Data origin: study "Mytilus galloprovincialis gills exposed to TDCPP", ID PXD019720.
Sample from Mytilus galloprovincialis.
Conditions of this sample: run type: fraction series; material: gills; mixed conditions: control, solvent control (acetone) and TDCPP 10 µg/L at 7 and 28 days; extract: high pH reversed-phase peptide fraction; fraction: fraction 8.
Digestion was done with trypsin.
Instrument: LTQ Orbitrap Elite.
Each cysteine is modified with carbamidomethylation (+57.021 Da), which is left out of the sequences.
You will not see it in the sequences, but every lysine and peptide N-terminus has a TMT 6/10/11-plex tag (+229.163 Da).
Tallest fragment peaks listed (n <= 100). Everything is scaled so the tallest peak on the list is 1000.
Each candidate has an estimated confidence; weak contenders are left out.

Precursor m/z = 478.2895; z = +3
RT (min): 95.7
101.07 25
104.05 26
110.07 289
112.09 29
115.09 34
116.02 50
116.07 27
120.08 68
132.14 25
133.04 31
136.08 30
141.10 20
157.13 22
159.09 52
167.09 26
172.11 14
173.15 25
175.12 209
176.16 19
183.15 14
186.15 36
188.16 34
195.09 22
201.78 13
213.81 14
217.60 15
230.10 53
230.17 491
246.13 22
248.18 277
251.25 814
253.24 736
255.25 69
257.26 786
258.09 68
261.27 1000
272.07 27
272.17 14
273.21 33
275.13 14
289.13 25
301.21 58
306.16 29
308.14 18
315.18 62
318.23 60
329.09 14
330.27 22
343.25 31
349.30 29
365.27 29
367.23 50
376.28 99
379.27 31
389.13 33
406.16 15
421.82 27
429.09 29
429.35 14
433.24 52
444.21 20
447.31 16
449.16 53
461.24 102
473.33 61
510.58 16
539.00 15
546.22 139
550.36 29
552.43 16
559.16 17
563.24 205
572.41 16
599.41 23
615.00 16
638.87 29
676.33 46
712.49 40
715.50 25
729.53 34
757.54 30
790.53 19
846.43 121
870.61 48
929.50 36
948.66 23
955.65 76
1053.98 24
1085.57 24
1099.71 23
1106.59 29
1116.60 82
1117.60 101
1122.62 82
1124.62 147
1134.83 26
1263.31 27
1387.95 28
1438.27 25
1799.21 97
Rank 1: KGLIPCMR (highly likely, 90%)
Modified residues: only the fixed ones
Chemical formula: C57[13C]8H115N15[15N]2O14S2
Monoisotopic mass: 1431.8460 Da
Precursor error: +0.5 ppm
Intensity explained: 19%
Backbone bonds with an ion: 5 of 7
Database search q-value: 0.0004
Assignments:
mz,ion
230.17,intact tag
175.12,y1
563.24,y4
546.22,y4-NH3
846.43,y7
449.16,y3-NH3
870.61,b4
676.33,y5
729.53,a3
133.04,C(cam) immonium
379.27,b3^2
757.54,b3
112.09,R-NH3 immonium
306.16,y2
104.05,M immonium
289.13,y2-NH3